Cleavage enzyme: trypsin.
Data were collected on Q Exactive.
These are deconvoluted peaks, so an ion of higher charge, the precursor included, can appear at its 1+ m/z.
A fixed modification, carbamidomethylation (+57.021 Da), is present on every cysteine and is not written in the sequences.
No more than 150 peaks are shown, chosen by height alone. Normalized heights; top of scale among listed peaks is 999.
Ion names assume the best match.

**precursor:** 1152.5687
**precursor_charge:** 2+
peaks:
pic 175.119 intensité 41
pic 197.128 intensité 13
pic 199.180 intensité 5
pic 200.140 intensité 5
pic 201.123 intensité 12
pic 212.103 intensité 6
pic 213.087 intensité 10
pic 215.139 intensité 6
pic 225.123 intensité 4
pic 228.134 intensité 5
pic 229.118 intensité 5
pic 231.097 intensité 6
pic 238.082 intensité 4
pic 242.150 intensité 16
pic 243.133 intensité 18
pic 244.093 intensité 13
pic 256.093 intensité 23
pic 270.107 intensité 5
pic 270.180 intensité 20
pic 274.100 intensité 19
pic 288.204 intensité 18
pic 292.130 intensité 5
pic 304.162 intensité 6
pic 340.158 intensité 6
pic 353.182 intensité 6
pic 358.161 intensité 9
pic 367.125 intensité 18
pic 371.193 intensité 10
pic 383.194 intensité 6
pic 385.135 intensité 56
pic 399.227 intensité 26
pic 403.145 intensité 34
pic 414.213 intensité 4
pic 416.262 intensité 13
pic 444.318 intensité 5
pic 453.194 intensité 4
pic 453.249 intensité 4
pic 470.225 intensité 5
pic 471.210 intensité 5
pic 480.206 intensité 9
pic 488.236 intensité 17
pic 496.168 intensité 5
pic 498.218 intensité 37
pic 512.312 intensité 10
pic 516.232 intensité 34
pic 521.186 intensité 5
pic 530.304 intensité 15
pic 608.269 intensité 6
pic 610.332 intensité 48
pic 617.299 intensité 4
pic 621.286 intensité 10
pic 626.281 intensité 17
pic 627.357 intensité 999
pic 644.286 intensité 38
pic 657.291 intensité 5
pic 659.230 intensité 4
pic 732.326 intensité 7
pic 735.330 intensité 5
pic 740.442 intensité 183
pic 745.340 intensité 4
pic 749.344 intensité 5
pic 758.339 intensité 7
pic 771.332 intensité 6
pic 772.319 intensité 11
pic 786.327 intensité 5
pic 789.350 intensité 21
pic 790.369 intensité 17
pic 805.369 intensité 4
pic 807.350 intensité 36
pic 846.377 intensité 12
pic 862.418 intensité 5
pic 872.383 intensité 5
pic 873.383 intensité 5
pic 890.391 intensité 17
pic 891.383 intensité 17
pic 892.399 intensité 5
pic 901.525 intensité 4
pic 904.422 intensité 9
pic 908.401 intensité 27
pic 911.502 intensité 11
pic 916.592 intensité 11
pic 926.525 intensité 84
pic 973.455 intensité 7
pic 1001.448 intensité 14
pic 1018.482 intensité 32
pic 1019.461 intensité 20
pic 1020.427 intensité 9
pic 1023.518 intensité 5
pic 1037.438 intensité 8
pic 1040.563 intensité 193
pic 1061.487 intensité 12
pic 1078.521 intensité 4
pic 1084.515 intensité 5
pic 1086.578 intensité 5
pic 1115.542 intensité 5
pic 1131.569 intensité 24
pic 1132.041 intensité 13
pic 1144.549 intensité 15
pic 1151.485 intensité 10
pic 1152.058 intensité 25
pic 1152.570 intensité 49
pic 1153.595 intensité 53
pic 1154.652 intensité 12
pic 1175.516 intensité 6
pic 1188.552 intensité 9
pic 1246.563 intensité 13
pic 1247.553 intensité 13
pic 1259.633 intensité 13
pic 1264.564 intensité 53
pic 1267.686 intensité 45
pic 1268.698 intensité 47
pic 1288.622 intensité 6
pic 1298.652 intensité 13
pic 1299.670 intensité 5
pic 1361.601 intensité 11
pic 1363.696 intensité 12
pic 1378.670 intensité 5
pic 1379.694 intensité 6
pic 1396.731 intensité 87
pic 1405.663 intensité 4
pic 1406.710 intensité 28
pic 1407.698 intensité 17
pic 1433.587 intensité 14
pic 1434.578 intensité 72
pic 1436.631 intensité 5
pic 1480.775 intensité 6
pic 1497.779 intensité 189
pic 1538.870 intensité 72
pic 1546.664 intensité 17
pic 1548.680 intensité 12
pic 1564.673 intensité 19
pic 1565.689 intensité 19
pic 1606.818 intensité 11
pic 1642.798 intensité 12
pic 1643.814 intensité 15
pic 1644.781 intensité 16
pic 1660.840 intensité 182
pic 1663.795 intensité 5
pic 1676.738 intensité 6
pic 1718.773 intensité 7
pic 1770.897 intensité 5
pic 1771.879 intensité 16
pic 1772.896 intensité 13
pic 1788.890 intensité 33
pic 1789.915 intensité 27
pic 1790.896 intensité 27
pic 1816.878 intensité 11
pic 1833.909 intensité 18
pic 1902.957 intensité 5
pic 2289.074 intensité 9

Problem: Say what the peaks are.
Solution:
175.119: y1 +R
288.204: y2 +L
416.262: y3 +Q
530.304: y4 +N
627.357: y5 +P
740.442: y6 +I
926.525: y7 +W
1040.563: y8 +N
1267.686: y10 +NI
1396.731: y11 +E
1497.779: y12 +T
1660.840: y13 +Y
1788.890: y14 +Q
274.100: b3 +DGT
403.145: b4 +E
516.232: b5 +L
644.286: b6 +Q
807.350: b7 +Y
908.401: b8 +T
1037.438: b9 +E
1264.564: b11 +NI
1564.673: b13 +NW
610.332: y5-NH3
1379.694: y11-NH3
1480.775: y12-NH3
1643.814: y13-NH3
1770.897: y14-H2O
1771.879: y14-NH3
256.093: b3-H2O
385.135: b4-H2O
498.218: b5-H2O
626.281: b6-H2O
789.350: b7-H2O
890.391: b8-H2O
891.383: b8-NH3
1020.427: b9-NH3
1246.563: b11-H2O
1361.601: b12-NH3
1546.664: b13-H2O
488.236: a5
1152.570: precursor++
200.140: internal-NI-CO
212.103: internal-PN
213.087: internal-TE-H2O
215.139: internal-EL-CO
225.123: internal-EL-H2O
228.134: internal-NI
231.097: internal-TE
242.150: internal-LQ
243.133: internal-EL
244.093: internal-EN
292.130: internal-QY
353.182: internal-ELQ-H2O
371.193: internal-ELQ
414.213: internal-INW
1268.698: y10 iso1
1565.689: b13 iso1
1772.896: y14-NH3 iso1

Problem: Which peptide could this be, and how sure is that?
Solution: DGTELQYTENINWIPNQLR
Assignment confidence: 99%
Runners-up: n/a

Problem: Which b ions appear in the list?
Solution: b3, b4, b5, b6, b7, b8, b9, b11 and b13.

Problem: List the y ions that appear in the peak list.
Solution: y1, y2, y3, y4, y5, y6, y7, y8, y10, y11, y12, y13 and y14.

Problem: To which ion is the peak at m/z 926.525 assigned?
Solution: That peak, m/z 926.525, is y7: the last 7 residues (WIPNQLR), charge 1+.